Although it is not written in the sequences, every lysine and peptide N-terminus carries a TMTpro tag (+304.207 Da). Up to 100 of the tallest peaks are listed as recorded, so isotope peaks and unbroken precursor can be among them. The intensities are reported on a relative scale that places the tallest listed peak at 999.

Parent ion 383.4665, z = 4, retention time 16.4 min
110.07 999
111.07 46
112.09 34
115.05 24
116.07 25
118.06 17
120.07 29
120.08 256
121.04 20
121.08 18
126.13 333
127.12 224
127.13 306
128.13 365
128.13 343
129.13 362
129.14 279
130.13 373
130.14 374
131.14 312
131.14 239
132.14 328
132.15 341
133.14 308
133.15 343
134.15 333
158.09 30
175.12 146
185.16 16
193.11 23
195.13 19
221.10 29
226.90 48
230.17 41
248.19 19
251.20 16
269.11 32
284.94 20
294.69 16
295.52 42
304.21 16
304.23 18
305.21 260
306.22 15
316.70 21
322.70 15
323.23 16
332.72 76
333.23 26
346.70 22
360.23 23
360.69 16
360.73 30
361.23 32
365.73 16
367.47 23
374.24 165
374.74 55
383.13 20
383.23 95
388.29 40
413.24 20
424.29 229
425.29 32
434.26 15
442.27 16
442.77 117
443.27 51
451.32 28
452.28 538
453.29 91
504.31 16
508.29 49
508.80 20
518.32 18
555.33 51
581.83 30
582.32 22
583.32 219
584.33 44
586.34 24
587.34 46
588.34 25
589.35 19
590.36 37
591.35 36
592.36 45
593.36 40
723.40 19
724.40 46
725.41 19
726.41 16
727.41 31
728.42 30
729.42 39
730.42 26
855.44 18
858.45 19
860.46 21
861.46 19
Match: FMHM[Oxidation]GKR (0.99)
Chemical formula: C55[13C]14H113N15[15N]4O15S2 | Precursor error: -5.7 ppm | Bonds covered: 6 of 6 | Precursor neutral mass: 1529.837 Da
What each peak is: 175.12 is y1 | 304.21 is y2^2 | 332.72 is y3^2 | 452.28 is b1 | 583.32 is b2 | 360.69 is b3^2 | 158.09 is y1-NH3 | 424.29 is a1 | 555.33 is a2 | 367.47 is precursor-CH4SO^4 | 269.11 is int. MH | 110.07 is Imm-H | 112.09 is Imm-R-NH3 | 120.08 is Imm-F | 305.21 is tag ion | 126.13 is reporter ion | 127.12 is reporter ion | 127.13 is reporter ion | 128.13 is reporter ion | 128.13 is reporter ion | 129.13 is reporter ion | 129.14 is reporter ion | 130.13 is reporter ion | 130.14 is reporter ion | 131.14 is reporter ion | 131.14 is reporter ion | 132.14 is reporter ion | 132.15 is reporter ion | 133.14 is reporter ion | 133.15 is reporter ion | 134.15 is reporter ion | 111.07 is Imm-H M+1 | 121.08 is Imm-F M+1 | 306.22 is tag ion M+1 | 333.23 is y3^2 M+1 | 425.29 is a1 M+1 | 453.29 is b1 M+1 | 584.33 is b2 M+1

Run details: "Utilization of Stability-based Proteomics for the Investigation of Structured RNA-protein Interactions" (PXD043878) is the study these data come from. Origin (species): Homo sapiens. Sample conditions: strain: LNCaP; material: nuclear lysate. Protein cleavage by trypsin. Acquisition details: instrument Orbitrap Exploris 480, fragmentation HCD.